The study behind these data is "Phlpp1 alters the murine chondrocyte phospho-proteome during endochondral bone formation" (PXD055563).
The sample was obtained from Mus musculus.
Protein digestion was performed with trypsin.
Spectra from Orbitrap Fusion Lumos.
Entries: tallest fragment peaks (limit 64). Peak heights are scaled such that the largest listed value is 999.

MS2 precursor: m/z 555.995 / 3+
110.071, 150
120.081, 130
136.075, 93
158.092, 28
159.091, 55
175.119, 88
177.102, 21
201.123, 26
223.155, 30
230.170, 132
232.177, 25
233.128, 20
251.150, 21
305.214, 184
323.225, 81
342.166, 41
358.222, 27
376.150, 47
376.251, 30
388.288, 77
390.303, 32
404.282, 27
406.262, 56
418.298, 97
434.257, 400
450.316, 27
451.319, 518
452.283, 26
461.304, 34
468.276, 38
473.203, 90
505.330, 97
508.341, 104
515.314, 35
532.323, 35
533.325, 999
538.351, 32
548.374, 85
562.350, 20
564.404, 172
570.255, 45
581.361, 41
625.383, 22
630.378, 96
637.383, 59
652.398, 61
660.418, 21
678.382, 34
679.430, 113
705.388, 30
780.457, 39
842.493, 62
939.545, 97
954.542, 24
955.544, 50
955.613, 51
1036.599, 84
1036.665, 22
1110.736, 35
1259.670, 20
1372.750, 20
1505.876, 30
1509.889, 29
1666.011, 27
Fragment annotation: y1 (451.319), y2 (564.404), y3 (679.430), y4 (842.493), y5 (939.545), y6 (1036.599), b1 (434.257), b2 (533.325), b3 (630.378), b2-H2O (515.314), a1 (406.262), a2 (505.330), int PYD (376.150), int PPYD (473.203), int PPPYD (570.255), imm. Y (136.075), whole tag (305.214)
Possible sequences: {"[TMTpro]-EVPPPYDIK[TMTpro]": 0.99}
Formula: C66[13C]14H126N12[15N]4O21
Calculated mass: 1664.9635 Da
Explained intensity: 60%
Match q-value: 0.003
Order taken from the database: none